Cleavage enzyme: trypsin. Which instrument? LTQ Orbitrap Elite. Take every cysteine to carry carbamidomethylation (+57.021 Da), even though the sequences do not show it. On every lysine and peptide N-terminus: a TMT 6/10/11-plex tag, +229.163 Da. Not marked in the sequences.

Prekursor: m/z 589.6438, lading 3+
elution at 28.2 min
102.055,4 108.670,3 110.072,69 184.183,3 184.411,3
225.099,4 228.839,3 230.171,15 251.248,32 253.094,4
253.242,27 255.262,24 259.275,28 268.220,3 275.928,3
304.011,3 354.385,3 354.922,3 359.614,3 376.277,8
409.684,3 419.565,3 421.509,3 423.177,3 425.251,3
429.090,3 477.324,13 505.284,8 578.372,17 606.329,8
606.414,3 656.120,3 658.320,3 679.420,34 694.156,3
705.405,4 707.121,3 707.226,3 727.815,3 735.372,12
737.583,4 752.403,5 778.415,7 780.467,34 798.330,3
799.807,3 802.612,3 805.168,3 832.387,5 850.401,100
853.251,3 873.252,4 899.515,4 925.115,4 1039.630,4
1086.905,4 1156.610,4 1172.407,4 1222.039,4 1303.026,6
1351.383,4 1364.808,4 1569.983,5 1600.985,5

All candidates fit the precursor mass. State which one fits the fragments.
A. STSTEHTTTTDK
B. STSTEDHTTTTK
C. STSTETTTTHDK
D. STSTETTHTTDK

Option B. Count of matched b and y ions: 4 for A, 9 for B, 4 for C and 4 for D.

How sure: secure, 99%
Fragment annotation: imm E 102.06 | imm H 110.07 | internal-DH-CO 225.10 | intact tag 230.17 | internal-DH 253.09 | y1 376.28 | y2 477.32 | b3 505.28 | y3 578.37 | b4 606.33 | y4 679.42 | b5 735.37 | y5 780.47 | b6-H2O 832.39 | b6 850.40 | y6-H2O 899.52